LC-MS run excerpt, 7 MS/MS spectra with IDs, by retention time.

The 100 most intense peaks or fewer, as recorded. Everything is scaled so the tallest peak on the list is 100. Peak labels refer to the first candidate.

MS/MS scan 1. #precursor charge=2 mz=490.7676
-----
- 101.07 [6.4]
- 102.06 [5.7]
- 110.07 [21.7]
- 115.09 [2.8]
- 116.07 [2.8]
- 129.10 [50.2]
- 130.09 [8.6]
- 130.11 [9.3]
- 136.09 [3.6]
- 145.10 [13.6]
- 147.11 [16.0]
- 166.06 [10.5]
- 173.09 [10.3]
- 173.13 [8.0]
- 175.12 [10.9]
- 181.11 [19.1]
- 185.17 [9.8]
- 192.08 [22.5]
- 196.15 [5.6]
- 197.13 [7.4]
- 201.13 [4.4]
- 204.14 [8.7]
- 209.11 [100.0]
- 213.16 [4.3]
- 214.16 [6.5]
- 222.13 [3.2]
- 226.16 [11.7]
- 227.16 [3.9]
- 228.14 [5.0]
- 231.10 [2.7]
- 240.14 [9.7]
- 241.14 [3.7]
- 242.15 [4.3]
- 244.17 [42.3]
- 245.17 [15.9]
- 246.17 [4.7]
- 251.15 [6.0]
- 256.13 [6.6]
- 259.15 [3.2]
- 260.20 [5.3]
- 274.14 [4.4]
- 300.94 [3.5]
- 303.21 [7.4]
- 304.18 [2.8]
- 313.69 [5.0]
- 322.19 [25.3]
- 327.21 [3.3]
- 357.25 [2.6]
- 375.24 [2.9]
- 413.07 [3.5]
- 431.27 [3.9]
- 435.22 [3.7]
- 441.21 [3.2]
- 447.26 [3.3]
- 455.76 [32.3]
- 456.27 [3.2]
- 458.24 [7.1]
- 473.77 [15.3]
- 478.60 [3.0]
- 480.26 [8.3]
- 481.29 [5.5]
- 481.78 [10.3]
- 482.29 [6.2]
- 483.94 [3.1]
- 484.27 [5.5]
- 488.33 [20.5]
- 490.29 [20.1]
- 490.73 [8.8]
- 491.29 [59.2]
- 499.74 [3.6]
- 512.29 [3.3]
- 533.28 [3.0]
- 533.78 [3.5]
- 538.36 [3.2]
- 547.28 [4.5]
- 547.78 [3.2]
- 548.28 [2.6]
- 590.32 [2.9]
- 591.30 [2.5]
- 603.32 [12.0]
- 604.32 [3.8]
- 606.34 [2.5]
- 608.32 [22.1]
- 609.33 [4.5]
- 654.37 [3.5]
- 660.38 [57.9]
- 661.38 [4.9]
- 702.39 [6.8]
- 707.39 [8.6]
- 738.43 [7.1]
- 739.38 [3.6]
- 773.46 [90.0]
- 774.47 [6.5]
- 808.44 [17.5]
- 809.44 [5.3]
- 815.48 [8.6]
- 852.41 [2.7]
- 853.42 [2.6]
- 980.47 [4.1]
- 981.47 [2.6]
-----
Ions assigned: 322.19 (y2), 608.32 (y5), 808.44 (y7), 145.10 (a2), 175.12 (y1), 173.09 (b2), 707.39 (y6), 480.26 (y4), 256.13 (b3-18), 101.07 (Imm-Q), 809.44 (y7 isotope), 609.33 (y5 isotope), 274.14 (b3), 590.32 (y5-18), 304.18 (y2-18), 591.30 (y5-17)
Sequence: TATVQSAFR
Chance of being right: 90%
PTMs: none
Elemental formula: C42H69N13O14
Intensity explained: 14%
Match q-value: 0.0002
Probably co-isolated: TKNNPVLVGDAGVGK/3 at m/z 490.28, with 147.11 (y1), 204.14 (y2), 303.21 (y3), 431.27 (y5), 458.24 (b4), 603.32 (y7), 654.37 (b6), 702.39 (y8), 815.48 (y9)

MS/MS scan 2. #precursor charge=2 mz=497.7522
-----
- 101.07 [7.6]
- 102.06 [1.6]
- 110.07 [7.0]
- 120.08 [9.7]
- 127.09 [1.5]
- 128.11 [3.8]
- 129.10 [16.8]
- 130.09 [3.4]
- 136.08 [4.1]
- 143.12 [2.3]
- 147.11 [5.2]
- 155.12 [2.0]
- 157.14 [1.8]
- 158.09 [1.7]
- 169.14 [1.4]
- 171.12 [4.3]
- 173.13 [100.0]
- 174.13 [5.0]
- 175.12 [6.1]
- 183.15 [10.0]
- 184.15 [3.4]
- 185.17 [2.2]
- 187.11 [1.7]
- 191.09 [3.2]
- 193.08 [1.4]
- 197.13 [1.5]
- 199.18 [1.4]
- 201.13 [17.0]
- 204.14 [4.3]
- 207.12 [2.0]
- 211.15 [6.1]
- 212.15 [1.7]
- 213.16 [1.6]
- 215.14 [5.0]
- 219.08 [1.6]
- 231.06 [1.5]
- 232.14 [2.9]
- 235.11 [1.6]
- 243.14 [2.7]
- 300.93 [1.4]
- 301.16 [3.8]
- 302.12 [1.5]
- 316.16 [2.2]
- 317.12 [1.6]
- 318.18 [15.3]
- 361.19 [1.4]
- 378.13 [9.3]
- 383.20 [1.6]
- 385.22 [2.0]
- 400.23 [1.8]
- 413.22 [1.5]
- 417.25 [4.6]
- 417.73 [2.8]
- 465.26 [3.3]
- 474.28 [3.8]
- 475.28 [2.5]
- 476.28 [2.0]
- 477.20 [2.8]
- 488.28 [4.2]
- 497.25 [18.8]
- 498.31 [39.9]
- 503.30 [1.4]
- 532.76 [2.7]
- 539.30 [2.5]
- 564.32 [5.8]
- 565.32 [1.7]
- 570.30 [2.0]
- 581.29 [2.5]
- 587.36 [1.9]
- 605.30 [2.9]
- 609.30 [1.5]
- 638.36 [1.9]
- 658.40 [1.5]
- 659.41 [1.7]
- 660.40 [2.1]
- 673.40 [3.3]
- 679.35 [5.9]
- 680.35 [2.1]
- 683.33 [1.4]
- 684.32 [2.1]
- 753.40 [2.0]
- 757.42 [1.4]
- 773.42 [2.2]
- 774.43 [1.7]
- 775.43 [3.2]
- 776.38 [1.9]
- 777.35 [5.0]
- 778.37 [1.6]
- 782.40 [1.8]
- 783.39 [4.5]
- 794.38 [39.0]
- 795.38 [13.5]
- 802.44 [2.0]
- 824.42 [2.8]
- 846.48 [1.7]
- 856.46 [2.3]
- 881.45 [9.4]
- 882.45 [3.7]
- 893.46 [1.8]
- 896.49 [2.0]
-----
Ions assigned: 173.13 (a2), 794.38 (y7), 201.13 (b2), 129.10 (y1-18), 318.18 (y3), 795.38 (y7 isotope), 120.08 (Imm-F), 378.13 (int DDF), 679.35 (y6), 564.32 (y5), 147.11 (y1), 777.35 (y7-17), 174.13 (a2 isotope), 417.25 (y4), 204.14 (y2), 301.16 (y3-17), 130.09 (y1-17), 477.20 (int VDDF), 316.16 (b3), 680.35 (y6 isotope), 400.23 (y4-17), 187.11 (y2-17), 565.32 (y5 isotope), 231.06 (int DD)
Sequence: TVDDFVNGK
Chance of being right: 99%
PTMs: none
Elemental formula: C43H67N11O16
Intensity explained: 52%
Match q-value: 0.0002
Organism: Leuconostoc gelidum
Probably co-isolated: M(+15.99)ADAIIEGR/2 at m/z 496.25, with 175.12 (y1), 219.08 (b2), 232.14 (y2), 361.19 (y3), 474.28 (y4), 587.36 (y5), 773.42 (y7)

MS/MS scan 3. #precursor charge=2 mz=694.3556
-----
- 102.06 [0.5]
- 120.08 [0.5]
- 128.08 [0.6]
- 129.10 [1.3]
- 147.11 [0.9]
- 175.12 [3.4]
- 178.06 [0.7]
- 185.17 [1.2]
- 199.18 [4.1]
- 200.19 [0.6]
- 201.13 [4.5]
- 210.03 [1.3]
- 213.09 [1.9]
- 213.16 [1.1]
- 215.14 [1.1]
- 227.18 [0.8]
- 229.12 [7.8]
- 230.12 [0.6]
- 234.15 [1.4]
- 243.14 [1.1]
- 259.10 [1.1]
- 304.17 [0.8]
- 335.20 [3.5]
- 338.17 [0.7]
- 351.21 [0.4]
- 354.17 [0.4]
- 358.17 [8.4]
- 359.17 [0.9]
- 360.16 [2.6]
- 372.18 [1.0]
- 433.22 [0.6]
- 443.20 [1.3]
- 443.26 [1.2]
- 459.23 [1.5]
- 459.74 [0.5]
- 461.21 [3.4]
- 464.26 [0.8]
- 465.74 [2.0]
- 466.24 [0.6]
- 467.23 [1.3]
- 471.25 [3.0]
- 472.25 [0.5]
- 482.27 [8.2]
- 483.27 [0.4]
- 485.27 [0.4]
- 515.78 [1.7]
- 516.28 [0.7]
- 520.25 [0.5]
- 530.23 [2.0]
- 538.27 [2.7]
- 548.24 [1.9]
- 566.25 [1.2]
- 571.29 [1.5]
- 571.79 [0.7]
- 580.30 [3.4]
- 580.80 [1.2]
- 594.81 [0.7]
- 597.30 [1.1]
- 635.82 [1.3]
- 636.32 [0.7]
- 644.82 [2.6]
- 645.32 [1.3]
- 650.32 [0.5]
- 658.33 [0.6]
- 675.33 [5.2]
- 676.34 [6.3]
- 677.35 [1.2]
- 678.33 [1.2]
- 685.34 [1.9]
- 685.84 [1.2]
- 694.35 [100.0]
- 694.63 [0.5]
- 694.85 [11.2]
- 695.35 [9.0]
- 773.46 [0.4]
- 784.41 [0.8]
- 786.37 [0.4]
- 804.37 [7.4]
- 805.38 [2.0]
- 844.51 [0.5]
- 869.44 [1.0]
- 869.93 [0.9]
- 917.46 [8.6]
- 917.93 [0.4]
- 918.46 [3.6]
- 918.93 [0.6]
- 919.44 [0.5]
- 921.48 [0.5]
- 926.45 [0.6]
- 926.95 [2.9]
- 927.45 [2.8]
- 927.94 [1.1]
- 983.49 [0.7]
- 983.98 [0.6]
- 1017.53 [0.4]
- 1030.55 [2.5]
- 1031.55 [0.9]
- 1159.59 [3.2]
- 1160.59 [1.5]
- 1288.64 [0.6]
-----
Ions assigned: 917.46 (y7), 358.17 (b3), 229.12 (b2), 804.37 (y6), 675.33 (y5), 201.13 (a2), 199.18 (int II-28), 918.46 (y7 isotope), 175.12 (y1), 580.30 (y9^2+), 1159.59 (y9), 471.25 (b4), 538.27 (y4), 644.82 (y10^2+), 1030.55 (y8), 805.38 (y6 isotope), 515.78 (y8^2+), 1160.59 (y9 isotope), 571.29 (y9-18^2+), 459.23 (y7^2+), 635.82 (y10-18^2+), 467.23 (y3), 645.32 (y10^2+ isotope), 580.80 (y9^2+ isotope), 443.26 (a4), 215.14 (int EI-28), 259.10 (int EE), 243.14 (int EI), 372.18 (int EEI), 359.17 (b3 isotope), 1031.55 (y8 isotope), 227.18 (int II), 304.17 (y2), 636.32 (y10-18^2+ isotope), 338.17 (y5^2+), 516.28 (y8^2+ isotope), 571.79 (y9-18^2+ isotope), 200.19 (int II-28 isotope), 1288.64 (y10), 230.12 (b2 isotope), 472.25 (b4 isotope), 459.74 (y7^2+ isotope), 921.48 (b8), 102.06 (Imm-E), 485.27 (int EEII), 354.17 (int EEI-18), 786.37 (y6-18)
Sequence: VEEIIEHAYER
Chance of being right: 99%
PTMs: none
Elemental formula: C61H94N16O21
Intensity explained: 35%
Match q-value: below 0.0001
Organism: Leuconostoc gelidum

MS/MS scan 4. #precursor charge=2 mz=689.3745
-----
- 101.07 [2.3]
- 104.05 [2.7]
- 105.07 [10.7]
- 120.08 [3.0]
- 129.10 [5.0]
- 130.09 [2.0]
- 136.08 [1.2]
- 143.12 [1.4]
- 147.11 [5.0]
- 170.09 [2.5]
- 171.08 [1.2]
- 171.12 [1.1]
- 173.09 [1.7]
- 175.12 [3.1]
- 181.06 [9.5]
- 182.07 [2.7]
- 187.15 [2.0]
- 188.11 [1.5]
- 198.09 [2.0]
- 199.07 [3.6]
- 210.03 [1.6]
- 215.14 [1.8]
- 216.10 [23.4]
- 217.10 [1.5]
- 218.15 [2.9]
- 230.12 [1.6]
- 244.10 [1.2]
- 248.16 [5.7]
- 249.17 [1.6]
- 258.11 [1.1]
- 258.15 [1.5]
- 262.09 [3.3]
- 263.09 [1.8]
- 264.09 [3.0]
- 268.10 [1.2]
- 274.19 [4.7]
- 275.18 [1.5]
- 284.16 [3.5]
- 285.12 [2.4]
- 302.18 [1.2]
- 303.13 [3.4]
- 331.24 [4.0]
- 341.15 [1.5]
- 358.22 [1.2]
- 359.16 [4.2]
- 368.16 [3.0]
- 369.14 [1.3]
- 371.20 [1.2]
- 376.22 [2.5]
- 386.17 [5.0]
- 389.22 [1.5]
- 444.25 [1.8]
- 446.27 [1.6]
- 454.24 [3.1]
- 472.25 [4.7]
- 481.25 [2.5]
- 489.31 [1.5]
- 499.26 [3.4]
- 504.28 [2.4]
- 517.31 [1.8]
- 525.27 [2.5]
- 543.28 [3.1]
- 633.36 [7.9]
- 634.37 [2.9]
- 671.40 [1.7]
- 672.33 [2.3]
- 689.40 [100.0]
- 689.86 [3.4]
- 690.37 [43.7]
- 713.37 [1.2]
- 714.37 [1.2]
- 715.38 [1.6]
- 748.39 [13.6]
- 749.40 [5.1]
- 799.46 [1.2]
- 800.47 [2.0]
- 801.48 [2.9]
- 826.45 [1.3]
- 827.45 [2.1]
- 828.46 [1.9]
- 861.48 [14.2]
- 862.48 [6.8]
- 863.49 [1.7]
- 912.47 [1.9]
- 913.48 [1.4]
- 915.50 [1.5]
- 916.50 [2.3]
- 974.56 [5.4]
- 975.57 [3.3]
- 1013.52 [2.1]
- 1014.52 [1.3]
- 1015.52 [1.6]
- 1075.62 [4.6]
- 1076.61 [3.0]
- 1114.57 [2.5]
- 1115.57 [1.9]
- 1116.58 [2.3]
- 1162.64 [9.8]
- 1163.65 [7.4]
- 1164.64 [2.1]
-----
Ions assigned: 216.10 (b2), 861.48 (y8), 748.39 (y7), 1162.64 (y11), 633.36 (y6), 1163.65 (y11 isotope), 862.48 (y8 isotope), 248.16 (y2), 974.56 (y9), 749.40 (y7 isotope), 386.17 (b4-18), 147.11 (y1), 129.10 (y1-18), 1075.62 (y10), 199.07 (b2-17), 284.16 (int STL-18), 303.13 (b3), 499.26 (b5-18), 975.57 (y9 isotope), 1076.61 (y10 isotope), 634.37 (y6 isotope), 376.22 (y3), 285.12 (b3-18), 101.07 (Imm-Q), 1164.64 (y11 2nd isotope), 198.09 (b2-18), 130.09 (y1-17), 187.15 (int TL-28), 215.14 (int TL), 863.49 (y8 2nd isotope), 249.17 (y2 isotope), 230.12 (int QT), 217.10 (b2 isotope), 258.15 (int GSL), 188.11 (a2), 489.31 (y4), 302.18 (int STL)
Sequence: SQSTLIDGSLQTK
Chance of being right: 99%
PTMs: none
Elemental formula: C57H100N16O23
Intensity explained: 37%
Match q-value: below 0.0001

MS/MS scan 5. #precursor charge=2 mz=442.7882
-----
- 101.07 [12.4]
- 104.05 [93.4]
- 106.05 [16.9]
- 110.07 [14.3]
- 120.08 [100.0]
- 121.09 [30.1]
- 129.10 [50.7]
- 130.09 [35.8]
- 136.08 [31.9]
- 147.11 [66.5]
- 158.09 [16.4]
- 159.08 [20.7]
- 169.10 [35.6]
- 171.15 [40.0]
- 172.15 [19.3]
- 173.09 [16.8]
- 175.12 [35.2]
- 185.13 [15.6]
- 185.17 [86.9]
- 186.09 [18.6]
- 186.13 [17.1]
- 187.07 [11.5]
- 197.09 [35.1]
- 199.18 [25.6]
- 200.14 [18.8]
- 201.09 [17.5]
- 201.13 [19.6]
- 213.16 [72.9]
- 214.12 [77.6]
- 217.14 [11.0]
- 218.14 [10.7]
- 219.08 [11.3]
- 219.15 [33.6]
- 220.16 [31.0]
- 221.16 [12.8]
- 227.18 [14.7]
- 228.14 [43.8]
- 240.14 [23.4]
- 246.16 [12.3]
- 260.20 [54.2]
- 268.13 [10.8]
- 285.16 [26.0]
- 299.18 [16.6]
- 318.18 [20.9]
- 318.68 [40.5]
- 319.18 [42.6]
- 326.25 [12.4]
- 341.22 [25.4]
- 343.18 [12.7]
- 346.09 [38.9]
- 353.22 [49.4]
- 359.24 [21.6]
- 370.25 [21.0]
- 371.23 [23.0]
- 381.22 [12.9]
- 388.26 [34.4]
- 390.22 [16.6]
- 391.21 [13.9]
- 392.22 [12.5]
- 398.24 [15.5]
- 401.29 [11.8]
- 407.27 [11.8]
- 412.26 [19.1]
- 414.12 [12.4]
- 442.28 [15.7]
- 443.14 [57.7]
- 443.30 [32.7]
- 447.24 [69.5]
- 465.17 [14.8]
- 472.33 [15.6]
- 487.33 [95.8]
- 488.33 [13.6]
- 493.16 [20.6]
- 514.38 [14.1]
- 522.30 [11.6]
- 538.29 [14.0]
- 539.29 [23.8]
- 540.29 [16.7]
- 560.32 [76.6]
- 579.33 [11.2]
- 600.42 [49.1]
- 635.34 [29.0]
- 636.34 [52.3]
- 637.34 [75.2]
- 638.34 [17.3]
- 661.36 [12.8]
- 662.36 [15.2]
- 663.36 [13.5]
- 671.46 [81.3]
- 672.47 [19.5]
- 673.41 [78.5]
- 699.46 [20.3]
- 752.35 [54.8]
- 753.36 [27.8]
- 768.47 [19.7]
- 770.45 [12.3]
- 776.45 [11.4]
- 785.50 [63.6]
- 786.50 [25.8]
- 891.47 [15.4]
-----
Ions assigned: 487.33 (y4), 214.12 (b2), 147.11 (y1), 785.50 (y7), 260.20 (y2), 129.10 (y1-18), 600.42 (y5), 130.09 (y1-17), 197.09 (b2-17), 388.26 (y3), 285.16 (b3), 786.50 (y7 isotope), 341.22 (int LVQ), 371.23 (y3-17), 370.25 (y3-18), 768.47 (y7-17), 412.26 (int ALVQ), 186.13 (a2), 299.18 (int NAL), 398.24 (b4), 488.33 (y4 isotope), 381.22 (b4-17), 101.07 (Imm-Q), 268.13 (b3-17)
Sequence: VNALVQIK
Chance of being right: 99%
PTMs: none
Elemental formula: C40H73N11O11
Intensity explained: 27%
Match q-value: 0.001
Organism: Leuconostoc gelidum

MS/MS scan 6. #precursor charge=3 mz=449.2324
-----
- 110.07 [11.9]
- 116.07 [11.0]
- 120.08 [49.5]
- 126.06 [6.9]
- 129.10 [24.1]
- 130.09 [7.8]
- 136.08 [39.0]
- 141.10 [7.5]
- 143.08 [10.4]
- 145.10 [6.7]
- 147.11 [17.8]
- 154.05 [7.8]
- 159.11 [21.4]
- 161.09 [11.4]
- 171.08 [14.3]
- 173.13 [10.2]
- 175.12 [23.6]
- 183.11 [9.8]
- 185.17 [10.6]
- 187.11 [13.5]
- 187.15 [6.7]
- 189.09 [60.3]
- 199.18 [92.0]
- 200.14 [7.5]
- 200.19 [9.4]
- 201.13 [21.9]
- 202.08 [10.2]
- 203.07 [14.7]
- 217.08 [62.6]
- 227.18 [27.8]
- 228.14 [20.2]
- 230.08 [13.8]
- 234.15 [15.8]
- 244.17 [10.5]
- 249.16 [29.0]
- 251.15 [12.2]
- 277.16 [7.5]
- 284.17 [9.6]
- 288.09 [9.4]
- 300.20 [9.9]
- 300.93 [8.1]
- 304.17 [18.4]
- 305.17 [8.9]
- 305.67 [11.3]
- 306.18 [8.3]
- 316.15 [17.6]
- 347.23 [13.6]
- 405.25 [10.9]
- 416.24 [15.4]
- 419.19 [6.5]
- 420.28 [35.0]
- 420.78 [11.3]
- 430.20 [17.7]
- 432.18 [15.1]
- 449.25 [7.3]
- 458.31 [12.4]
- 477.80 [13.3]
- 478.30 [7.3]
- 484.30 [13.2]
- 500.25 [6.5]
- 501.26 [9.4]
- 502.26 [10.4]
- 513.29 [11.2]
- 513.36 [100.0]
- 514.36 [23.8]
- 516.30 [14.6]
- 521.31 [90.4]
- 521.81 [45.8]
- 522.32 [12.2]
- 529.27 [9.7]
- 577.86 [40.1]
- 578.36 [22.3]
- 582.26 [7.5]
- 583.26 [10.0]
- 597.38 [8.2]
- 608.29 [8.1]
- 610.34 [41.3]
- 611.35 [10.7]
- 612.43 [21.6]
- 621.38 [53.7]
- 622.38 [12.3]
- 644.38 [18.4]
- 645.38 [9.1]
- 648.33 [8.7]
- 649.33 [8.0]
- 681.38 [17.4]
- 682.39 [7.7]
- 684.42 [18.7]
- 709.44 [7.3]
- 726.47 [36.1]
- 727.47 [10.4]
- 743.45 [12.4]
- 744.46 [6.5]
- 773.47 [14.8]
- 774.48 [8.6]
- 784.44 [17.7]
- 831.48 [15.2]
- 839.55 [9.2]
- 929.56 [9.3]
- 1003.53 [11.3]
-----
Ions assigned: 120.08 (Imm-F), 129.10 (y1-18), 228.14 (b2), 684.42 (y6), 147.11 (y1), 234.15 (y2), 416.24 (y7^2+), 831.48 (y7), 347.23 (y3), 110.07 (Imm-H), 1003.53 (y9), 502.26 (y9^2+), 597.38 (y5), 608.29 (y11-17^2+), 130.09 (y1-17), 200.14 (a2)
Sequence: INDGDFSLHLSK
Chance of being right: 90%
PTMs: none
Elemental formula: C59H92N16O20
Intensity explained: 14%
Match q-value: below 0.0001
Organism: Leuconostoc gelidum

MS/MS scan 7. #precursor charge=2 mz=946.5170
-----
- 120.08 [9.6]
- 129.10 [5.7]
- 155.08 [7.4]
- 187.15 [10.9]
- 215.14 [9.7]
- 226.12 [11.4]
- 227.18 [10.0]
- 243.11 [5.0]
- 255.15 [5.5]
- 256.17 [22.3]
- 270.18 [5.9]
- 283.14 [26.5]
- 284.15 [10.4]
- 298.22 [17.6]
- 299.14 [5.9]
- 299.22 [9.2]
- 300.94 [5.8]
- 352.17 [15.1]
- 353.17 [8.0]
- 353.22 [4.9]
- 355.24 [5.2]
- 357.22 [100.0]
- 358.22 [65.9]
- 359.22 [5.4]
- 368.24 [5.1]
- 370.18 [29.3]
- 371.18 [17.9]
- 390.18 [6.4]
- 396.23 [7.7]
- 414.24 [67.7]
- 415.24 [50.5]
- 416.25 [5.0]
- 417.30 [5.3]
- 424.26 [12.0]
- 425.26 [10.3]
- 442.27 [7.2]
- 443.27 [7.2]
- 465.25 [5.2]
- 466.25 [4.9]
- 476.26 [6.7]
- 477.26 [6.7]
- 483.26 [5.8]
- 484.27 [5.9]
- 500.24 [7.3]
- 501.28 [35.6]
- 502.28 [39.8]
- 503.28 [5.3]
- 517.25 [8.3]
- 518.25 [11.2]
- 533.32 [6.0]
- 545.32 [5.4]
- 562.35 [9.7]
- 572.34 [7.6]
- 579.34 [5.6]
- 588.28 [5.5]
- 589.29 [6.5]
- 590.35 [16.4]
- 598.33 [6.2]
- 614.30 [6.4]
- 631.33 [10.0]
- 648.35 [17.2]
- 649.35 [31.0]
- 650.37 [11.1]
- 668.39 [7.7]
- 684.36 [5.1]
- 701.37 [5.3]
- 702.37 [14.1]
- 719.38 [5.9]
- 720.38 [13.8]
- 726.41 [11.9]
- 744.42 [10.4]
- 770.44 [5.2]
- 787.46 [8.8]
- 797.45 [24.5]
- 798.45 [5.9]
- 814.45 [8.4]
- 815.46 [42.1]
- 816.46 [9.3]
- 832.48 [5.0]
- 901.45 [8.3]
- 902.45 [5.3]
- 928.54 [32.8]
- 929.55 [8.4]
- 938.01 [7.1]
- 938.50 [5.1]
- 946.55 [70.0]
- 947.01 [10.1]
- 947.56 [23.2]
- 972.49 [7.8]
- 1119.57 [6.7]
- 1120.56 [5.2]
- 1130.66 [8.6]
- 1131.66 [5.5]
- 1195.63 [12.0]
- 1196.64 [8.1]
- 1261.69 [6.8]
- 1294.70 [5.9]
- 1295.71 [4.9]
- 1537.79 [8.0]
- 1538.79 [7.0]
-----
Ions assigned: 256.17 (b3), 1195.63 (y10), 120.08 (Imm-F), 1196.64 (y10 isotope), 1537.79 (y13), 938.01 (prec-17^2+), 1538.79 (y13 isotope), 1294.70 (y11), 129.10 (y1-18), 355.24 (b4), 938.50 (prec-17^2+ isotope), 1295.71 (y11 isotope)
Sequence: AALVNEVTDDIFSEIKK
Chance of being right: 90%
PTMs: none
Elemental formula: C84H138N20O29
Intensity explained: 8%
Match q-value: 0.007

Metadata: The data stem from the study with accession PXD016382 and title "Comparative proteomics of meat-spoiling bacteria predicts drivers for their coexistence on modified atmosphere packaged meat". Experimental condition: material: bacterial cells; medium: meat simulation medium; time: exponential growth phase. Protein cleavage by trypsin. The mass spectrometer used was Q Exactive HF-X, with HCD as the fragmentation method.